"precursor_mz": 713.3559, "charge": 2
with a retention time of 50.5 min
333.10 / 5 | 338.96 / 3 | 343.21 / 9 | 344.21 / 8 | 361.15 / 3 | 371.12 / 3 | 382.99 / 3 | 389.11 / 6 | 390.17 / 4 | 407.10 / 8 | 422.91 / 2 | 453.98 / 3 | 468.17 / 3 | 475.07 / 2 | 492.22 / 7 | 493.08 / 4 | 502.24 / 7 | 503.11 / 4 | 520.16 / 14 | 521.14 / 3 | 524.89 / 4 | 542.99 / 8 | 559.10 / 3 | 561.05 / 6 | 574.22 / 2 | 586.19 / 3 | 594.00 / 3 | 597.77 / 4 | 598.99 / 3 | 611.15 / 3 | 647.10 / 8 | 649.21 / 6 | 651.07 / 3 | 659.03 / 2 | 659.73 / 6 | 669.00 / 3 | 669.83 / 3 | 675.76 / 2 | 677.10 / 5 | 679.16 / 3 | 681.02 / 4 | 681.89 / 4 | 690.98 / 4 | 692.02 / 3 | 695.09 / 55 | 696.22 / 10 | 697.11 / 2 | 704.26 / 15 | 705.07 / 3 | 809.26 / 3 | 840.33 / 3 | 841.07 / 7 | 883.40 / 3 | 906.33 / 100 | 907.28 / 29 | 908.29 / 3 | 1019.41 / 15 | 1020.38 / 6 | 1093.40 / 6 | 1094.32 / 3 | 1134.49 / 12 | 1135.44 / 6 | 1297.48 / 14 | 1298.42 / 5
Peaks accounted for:
mz,ion
906.33,y8
907.28,y8 isotope
1019.41,y9
704.26,precursor-H2O++
520.16,b4
1297.48,y11
1134.49,y10
407.10,b3
502.24,b4-H2O
492.22,a4
1093.40,b9
389.11,b3-H2O
1135.44,y10 isotope
1020.38,y9 isotope
649.21,y11++
1298.42,y11 isotope
333.10,y3
1094.32,b9 isotope
521.14,b4 isotope
611.15,y5
809.26,y7
Suggested sequence: KYDIPVVM[Dioxidation]DSAR, probability 0.90
Modified residues: dioxidation on M8; Formula: C61H100N16O21S; Monoisotopic mass: 1424.6970 Da; Precursor error: +0.2 ppm; Intensity explained: 55%; Cleavages seen: 7 of 11; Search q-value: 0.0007; Species: Escherichia coli; Observed mass: 1424.697 Da; Order not fixed by the main ion series: M8-D9, S10-R12

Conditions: The material is from Escherichia coli. Conditions of this sample: method: C18 nanoLC, Orbitrap Fusion Lumos, positive mode, DDA CID. The proteins had been digested by trypsin. How were the ions fragmented? By CID. MS2 resolution: low (0.5 m/z tolerance).